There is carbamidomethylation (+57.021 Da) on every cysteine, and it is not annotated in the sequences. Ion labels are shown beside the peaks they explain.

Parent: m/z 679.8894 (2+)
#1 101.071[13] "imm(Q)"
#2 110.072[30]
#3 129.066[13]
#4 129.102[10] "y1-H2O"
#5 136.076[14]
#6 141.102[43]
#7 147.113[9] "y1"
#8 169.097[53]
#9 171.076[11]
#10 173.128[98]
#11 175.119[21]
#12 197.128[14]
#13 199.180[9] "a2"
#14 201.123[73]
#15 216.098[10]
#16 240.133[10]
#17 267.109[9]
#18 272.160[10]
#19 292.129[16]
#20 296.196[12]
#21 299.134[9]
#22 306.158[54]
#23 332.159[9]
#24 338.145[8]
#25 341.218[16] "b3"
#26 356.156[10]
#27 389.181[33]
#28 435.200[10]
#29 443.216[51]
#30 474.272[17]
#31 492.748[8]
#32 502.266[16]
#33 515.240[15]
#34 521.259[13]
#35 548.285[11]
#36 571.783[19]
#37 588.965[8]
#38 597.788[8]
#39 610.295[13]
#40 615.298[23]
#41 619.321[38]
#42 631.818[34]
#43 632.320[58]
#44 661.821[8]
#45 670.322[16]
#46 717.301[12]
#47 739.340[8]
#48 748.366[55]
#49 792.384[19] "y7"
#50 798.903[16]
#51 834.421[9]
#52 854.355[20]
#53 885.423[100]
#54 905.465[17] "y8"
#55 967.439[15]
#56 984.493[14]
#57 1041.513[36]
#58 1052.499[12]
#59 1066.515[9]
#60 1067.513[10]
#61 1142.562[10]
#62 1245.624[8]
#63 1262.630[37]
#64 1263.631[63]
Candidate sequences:
* LLNLLSQNNTTK | low, 55%
Neutral mass: 1357.764 Da

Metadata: The proteins underwent trypsin digestion. These are HCD spectra.